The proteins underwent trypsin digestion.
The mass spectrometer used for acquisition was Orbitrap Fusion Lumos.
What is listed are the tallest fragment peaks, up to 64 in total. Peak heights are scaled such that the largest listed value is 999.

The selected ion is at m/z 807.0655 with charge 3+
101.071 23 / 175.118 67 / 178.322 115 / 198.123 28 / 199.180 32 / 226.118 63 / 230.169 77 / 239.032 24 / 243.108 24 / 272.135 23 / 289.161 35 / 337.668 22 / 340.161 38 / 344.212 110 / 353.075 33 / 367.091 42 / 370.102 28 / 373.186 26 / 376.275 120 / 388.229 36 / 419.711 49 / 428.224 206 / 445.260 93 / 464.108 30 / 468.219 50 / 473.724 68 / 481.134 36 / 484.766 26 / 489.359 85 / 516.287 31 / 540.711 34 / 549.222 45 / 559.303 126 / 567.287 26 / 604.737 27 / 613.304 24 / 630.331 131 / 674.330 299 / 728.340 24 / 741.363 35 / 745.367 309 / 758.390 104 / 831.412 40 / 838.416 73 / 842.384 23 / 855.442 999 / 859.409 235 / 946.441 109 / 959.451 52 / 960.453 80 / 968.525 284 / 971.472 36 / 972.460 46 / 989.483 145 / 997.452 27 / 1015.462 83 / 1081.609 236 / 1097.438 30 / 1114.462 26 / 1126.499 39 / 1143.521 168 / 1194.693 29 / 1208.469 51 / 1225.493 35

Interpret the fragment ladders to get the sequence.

The 3+ precursor ion, m/z 807.0655, has neutral mass 2418.175 Da.

y series, read from the C-terminus, beginning at water plus a proton (19.018):
y1 175.118: +156.100 = R
y2 289.161: +114.043 = N
y3 388.229: +99.068 = V
y4 516.287: +128.058 = Q
y5 630.331: +114.044 = N
y6 758.390: +128.059 = Q
y7 855.442: +97.052 = P
y8 968.525: +113.083 = L/I
y9 1081.609: +113.084 = L/I
y10 1194.693: +113.084 = L/I
Gap from the last y ion to MH+: 1224.49 = an unread stretch

b ladder (N-terminus first), start = proton (1.007):
b1 344.212: +343.205 = N with the terminal +229.16
b2 445.260: +101.048 = T
b3 559.303: +114.043 = N
b4 674.330: +115.027 = D
b5 745.367: +71.037 = A
b6 859.409: +114.042 = N
b7 946.441: +87.032 = S
b8 1097.438: +150.997 = C(+47.98)
b9 1225.493: +128.055 = Q

So the match is (+229.16)-NTNDANSC(+47.98)QIIIPQNQVNR, and its mass works out to 2418.176 Da. Telling L from I takes more than these masses.

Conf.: highly likely, 90%
Peak assignments: 175.118: y1, 289.161: y2, 388.229: y3, 516.287: y4, 630.331: y5, 758.390: y6, 855.442: y7, 428.224: y7++, 968.525: y8, 484.766: y8++, 1081.609: y9, 1194.693: y10, 344.212: b1, 445.260: b2, 559.303: b3, 674.330: b4, 745.367: b5, 859.409: b6, 946.441: b7, 1097.438: b8, 1225.493: b9, 272.135: y2-NH3, 613.304: y5-NH3, 741.363: y6-NH3, 838.416: y7-NH3, 419.711: y7-NH3++, 728.340: b5-NH3, 842.384: b6-NH3, 1208.469: b9-NH3, 831.412: a6, 198.123: PQ-CO internal, 226.118: PQ internal, 239.032: SC(+47.98) internal, 243.108: QN internal, 340.161: PQN internal, 353.075: NSC(+47.98) internal, 367.091: SC(+47.98)Q internal, 468.219: PQNQ internal, 481.134: NSC(+47.98)Q internal, 567.287: PQNQV internal, 101.071: Imm-Q, 230.169: whole tag